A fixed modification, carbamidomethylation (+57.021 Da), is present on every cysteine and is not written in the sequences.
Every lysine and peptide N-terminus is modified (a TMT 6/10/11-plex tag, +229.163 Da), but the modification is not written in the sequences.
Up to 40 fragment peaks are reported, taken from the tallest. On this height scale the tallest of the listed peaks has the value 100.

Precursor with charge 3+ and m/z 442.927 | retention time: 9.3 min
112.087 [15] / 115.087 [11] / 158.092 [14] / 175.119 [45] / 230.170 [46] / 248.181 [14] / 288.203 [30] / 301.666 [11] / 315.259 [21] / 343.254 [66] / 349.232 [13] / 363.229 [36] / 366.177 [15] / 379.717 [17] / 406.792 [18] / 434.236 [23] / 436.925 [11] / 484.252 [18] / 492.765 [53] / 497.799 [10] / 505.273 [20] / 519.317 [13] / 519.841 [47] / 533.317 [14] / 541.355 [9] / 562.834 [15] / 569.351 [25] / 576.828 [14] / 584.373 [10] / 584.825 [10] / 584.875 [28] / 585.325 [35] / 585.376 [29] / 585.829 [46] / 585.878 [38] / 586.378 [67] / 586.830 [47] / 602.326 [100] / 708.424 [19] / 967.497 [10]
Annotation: 175.12 y1, 434.24 y4, 505.27 y5, 602.33 y6, 301.67 y6²⁺, 379.72 y7²⁺, 492.77 y9²⁺, 343.25 b1, 569.35 b3, 363.23 b4²⁺, 497.80 b7²⁺, 533.32 b8²⁺, 576.83 b9²⁺, 158.09 y1-NH3, 967.50 y9-NH3, 484.25 y9-NH3²⁺, 708.42 b4-NH3, 315.26 a1, 541.36 a3, 436.93 parent-H2O³⁺, 112.09 immonium R-NH3, 230.17 cleaved tag
Putative peptide: IPERPATASR [firm]
Mods: only the fixed ones
Formula: C54[13C]4H100N17[15N]O17
Monoisotopic mass: 1325.7618 Da
Intensity explained: 55%
Bonds covered: 8 of 9
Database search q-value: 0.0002
Organism: Chaetomium thermophilum
Precursor neutral mass: 1325.759 Da

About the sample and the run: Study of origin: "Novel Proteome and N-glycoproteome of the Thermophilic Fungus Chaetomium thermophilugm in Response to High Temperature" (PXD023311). Sample: Thermochaetoides thermophila. Sample details: strain: CGMCC 3.17990; material: mycelium; medium: CCM medium; time: 3 days growth; temperature: 30, 50 and 55 °C mixed in one TMT set; fraction: 15. Protease: trypsin. Instrument: Q Exactive Plus; fragmentation: HCD.